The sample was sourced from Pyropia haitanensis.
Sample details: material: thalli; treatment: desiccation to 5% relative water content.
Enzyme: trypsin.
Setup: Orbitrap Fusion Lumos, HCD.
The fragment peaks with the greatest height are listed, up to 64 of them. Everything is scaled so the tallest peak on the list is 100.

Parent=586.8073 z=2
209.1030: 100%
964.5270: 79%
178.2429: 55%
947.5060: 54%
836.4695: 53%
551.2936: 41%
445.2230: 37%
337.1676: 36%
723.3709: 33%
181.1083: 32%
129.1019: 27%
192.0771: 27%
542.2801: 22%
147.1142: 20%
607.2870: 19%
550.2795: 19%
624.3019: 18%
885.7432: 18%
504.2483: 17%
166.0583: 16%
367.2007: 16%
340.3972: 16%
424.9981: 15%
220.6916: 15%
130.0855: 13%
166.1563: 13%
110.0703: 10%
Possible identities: {"AHQLVQEGYK": 0.99}
Modifications: none
Theoretical neutral mass: 1171.5986 Da
Mass error: +1.3 ppm
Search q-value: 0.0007
Protein: Uncharacterized protein (I4F81_005572, A0ACC3BZM5)
Stretches of unproven order: Q6-E7, G8-Y9
Assigned peaks:
immonium H	110.0703
y1-H2O	129.1019
y1-NH3	130.0855
y1	147.1142
a2	181.1083
b2	209.1030
b3	337.1676
y3	367.2007
y9-H2O++	542.2801
y9++	551.2936
y5-NH3	607.2870
y5	624.3019
y6	723.3709
y7	836.4695
y8-NH3	947.5060
y8	964.5270